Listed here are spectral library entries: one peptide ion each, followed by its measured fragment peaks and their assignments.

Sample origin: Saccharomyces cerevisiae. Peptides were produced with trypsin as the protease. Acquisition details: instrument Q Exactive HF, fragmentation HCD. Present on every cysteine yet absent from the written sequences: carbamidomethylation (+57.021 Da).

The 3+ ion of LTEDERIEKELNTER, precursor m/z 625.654
peak(129.102, 63)
peak(130.086, 35)
peak(134.864, 18)
peak(136.076, 33)
peak(142.122, 59)
peak(147.113, 27)
peak(159.077, 19)
peak(169.134, 31)
peak(175.119, 82) <y1>
peak(187.144, 77) <a2>
peak(189.348, 18)
peak(197.128, 39) <b2-18>
peak(204.111, 21)
peak(215.139, 51) <b2>
peak(226.118, 28)
peak(286.035, 19)
peak(303.390, 19)
peak(435.660, 22)
peak(519.253, 25) <y4>
peak(567.229, 24)
peak(632.333, 53) <y5>
peak(708.874, 66) <y11^2+>
peak(748.603, 24)
peak(748.729, 30)
peak(761.379, 43) <y6>
peak(830.912, 35) <y13^2+>
peak(831.411, 51) <y13^2+ iso1>
peak(872.913, 26) <y14-17^2+>
peak(881.426, 82) <y14^2+>
peak(881.938, 100)
peak(1018.506, 25) <y8>
peak(1114.574, 21) <b9>
P(correct): 99%

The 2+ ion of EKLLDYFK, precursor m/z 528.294
peak(74.061, 13)
peak(84.045, 14) <immonium E-18>
peak(84.081, 61) <immonium K-17>
peak(86.097, 100) <immonium L/I>
peak(87.056, 7)
peak(88.040, 4) <immonium D>
peak(101.072, 9)
peak(101.108, 5) <immonium K>
peak(102.056, 14) <a1>
peak(103.054, 4)
peak(107.049, 6)
peak(110.072, 32)
peak(120.081, 77) <immonium F>
peak(129.102, 89) <y1-18>
peak(130.087, 27) <y1-17>
peak(133.061, 10)
peak(136.076, 60) <immonium Y>
peak(137.059, 6)
peak(138.066, 5)
peak(141.102, 6)
peak(143.117, 8)
peak(147.076, 6)
peak(147.113, 26) <y1>
peak(157.060, 5)
peak(158.092, 4)
peak(169.096, 5)
peak(169.134, 11)
peak(173.055, 4)
peak(175.119, 19)
peak(185.164, 7)
peak(187.144, 4)
peak(197.129, 6)
peak(199.180, 8)
peak(201.124, 9)
peak(204.134, 5)
peak(212.102, 5)
peak(213.090, 6)
peak(215.138, 6)
peak(221.064, 27)
peak(223.155, 13)
peak(227.103, 5)
peak(227.175, 5)
peak(229.118, 4)
peak(240.135, 15) <b2-18>
peak(241.086, 22)
peak(242.117, 5)
peak(251.148, 4)
peak(256.131, 5)
peak(261.155, 6)
peak(283.139, 9)
peak(294.181, 9) <y2>
peak(313.108, 4)
peak(342.199, 6) <internal LLD>
peak(353.218, 5) <b3-18>
peak(457.240, 6) <y3>
peak(463.706, 4)
peak(572.270, 5) <y4>
peak(667.423, 12)
peak(667.915, 7)
peak(685.349, 6) <y5>
peak(717.317, 4)
peak(723.953, 7)
peak(798.430, 6) <y6>
peak(838.468, 6)
P(correct): 99%

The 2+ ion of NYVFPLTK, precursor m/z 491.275
peak(70.066, 50) <immonium P>
peak(72.081, 58) <immonium V>
peak(74.061, 12) <immonium T>
peak(84.045, 9)
peak(84.081, 33) <immonium K-17>
peak(85.040, 8)
peak(86.097, 90) <immonium L/I>
peak(87.056, 16) <a1>
peak(88.040, 29)
peak(102.055, 7)
peak(107.049, 11)
peak(110.071, 23)
peak(120.081, 49) <immonium F>
peak(129.102, 31) <y1-18>
peak(130.065, 8)
peak(130.086, 17) <y1-17>
peak(136.076, 95) <immonium Y>
peak(143.117, 5)
peak(146.060, 20)
peak(147.112, 25) <y1>
peak(155.081, 5)
peak(155.118, 4)
peak(159.091, 7)
peak(173.128, 4)
peak(175.118, 10)
peak(183.149, 20) <internal PL-28>
peak(185.164, 5)
peak(187.144, 5) <internal LT-28>
peak(188.070, 6)
peak(191.081, 11)
peak(200.139, 6)
peak(205.097, 5)
peak(211.144, 18) <internal PL>
peak(212.103, 8)
peak(213.091, 6)
peak(215.138, 7) <internal LT>
peak(217.134, 11) <internal FP-28>
peak(219.149, 8) <internal VF-28>
peak(230.150, 9) <y2-18>
peak(233.091, 31)
peak(235.144, 10)
peak(241.086, 8)
peak(245.130, 12) <internal FP>
peak(247.144, 8) <internal VF>
peak(248.160, 47) <y2>
peak(250.118, 100) <a2>
peak(261.086, 6) <b2-17>
peak(273.124, 8)
peak(278.112, 17) <b2>
peak(294.180, 5) <y5-18^2+>
peak(312.191, 22) <internal PLT>
peak(315.133, 12)
peak(340.202, 5)
peak(343.127, 5)
peak(344.196, 6) <internal VFP>
peak(358.211, 5) <internal FPL>
peak(361.244, 8) <y3>
peak(377.180, 12) <b3>
peak(440.286, 10) <y4-18>
peak(458.296, 85) <y4>
peak(508.817, 16)
peak(587.355, 12) <y5-18>
peak(605.366, 39) <y5>
peak(704.436, 17) <y6>
P(correct): 99%